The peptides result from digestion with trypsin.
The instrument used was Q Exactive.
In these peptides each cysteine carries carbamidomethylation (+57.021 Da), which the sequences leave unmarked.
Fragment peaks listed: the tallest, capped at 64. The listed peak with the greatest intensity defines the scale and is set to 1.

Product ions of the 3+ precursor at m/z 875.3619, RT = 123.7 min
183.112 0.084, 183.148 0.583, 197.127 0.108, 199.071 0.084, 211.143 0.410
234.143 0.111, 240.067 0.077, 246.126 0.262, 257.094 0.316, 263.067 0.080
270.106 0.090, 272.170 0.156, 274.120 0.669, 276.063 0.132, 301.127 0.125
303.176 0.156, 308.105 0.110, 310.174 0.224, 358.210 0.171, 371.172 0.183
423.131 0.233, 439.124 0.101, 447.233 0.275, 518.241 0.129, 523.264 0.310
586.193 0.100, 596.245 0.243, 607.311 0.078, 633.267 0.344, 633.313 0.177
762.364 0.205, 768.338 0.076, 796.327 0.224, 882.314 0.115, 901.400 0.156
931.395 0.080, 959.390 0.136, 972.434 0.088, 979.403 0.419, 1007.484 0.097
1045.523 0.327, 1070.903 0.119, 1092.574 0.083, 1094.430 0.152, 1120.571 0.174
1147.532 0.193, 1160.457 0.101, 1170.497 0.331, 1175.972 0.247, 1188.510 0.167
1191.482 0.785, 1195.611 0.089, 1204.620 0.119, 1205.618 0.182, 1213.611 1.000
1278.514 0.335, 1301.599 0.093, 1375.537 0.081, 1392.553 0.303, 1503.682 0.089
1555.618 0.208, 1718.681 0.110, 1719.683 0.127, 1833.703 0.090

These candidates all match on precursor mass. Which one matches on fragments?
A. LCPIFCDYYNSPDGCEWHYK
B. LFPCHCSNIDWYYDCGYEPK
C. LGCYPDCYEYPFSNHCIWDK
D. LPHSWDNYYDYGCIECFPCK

Which one? A, LCPIFCDYYNSPDGCEWHYK. Ion types: b and y; matched: 16 for A, 2 for B, 1 for C and 2 for D.

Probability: 99%
Assignments:
246.13	a2
270.11	int(PDG)
274.12	b2
310.17	y2
358.21	int(PIF)
371.17	b3
423.13	int(FCD)
439.12	int(CDY)
447.23	y3
518.24	int(CPIF)
586.19	int(FCDY)
596.25	y9^2
633.27	int(PIFCD)
633.31	y4
796.33	int(PIFCDY)
979.40	y7
1070.90	y16^2
1094.43	y8
1175.97	y18^2
1191.48	y9
1278.51	y10
1375.54	y11-NH3
1392.55	y11
1555.62	y12
1718.68	y13
1719.68	y13 isotope
1833.70	y14